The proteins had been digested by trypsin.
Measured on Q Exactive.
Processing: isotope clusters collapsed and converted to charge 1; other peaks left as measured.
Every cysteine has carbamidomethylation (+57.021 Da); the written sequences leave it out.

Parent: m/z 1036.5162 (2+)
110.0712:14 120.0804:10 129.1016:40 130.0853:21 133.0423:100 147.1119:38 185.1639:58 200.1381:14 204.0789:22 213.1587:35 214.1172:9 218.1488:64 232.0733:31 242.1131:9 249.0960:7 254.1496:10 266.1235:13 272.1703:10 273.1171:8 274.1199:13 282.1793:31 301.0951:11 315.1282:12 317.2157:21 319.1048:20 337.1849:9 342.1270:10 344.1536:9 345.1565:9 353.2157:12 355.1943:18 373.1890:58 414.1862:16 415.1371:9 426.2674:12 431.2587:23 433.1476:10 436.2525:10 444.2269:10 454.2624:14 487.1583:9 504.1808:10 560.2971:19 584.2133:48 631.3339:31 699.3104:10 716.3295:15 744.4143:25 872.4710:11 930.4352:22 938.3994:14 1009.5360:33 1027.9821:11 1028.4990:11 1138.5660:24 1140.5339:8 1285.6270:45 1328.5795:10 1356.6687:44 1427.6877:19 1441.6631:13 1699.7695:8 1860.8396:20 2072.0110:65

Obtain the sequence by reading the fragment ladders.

Taking the precursor at m/z 1036.5162 with its charge of 2+, we get a neutral mass of 2071.018 Da.

In the y series, reading runs from the C-terminus and begins at water plus a proton (19.018):
y1 147.1119: +128.0941 = K
y2 218.1488: +71.0369 = A
y3 317.2157: +99.0669 = V
y4 431.2587: +114.0430 = N
y5 560.2971: +129.0384 = E
y6 631.3339: +71.0368 = A
y7 744.4143: +113.0804 = L/I
y8 872.4710: +128.0567 = Q
y9 1009.5360: +137.0650 = H
y10 1138.5660: +129.0300 = E
y11 1285.6270: +147.0610 = F
y12 1356.6687: +71.0417 = A
y13 1427.6877: +71.0190 = A
Delta (MH+ - last y): 644.34 = unidentified residues

b series read N-terminus first; origin at a proton (1.007):
b2 213.1587: +212.1514 = maybe L/I + V; order not shown
b3 373.1890: +160.0303 = C(+57.02)
b4 444.2269: +71.0379 = A
b(n) 716.3295: +272.1026 = unidentified residues
b(n) 1328.5795: +612.2500 = unidentified residues
b(n) 1441.6631: +113.0836 = L/I

Across the two ladders, b 444.2269 to the complement of y 1427.6877: 201.12 = unidentified residues

These steps get as far as <212.1514>CA<201.12>AAFEHQLAENVAK, leaving the gaps open. I and L are not distinguished.

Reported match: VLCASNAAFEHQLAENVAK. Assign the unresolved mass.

- VL: calculated 212.152, observed 212.1514
- SN: calculated 201.075, observed 201.12
Calculated mass 2071.016 Da; observed 2071.018 Da.

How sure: 99%
Peak annotations: imm H (110.0712) | imm F (120.0804) | y1-18 (129.1016) | y1-17 (130.0853) | imm C(cam) (133.0423) | y1 (147.1119) | a2 (185.1639) | y2-18 (200.1381) | int(CA-28) (204.0789) | b2 (213.1587) | int(NV) (214.1172) | y2 (218.1488) | int(CA) (232.0733) | int(HQ) (266.1235) | int(ASN) (273.1171) | int(LC) (274.1199) | int(CAS-18) (301.0951) | int(AEN) (315.1282) | y3 (317.2157) | int(CAS) (319.1048) | int(ASNA) (344.1536) | int(LCA) (345.1565) | b3 (373.1890) | y4 (431.2587) | int(CASN) (433.1476) | b4 (444.2269) | y5 (560.2971) | y6 (631.3339) | b7-17 (699.3104) | b7 (716.3295) | y7 (744.4143) | y8 (872.4710) | y17(2+) (930.4352) | y9 (1009.5360) | prec-17(2+) (1027.9821) | y10 (1138.5660) | y11 (1285.6270) | b12 (1328.5795) | y12 (1356.6687) | y13 (1427.6877) | b13 (1441.6631) | prec (2072.0110)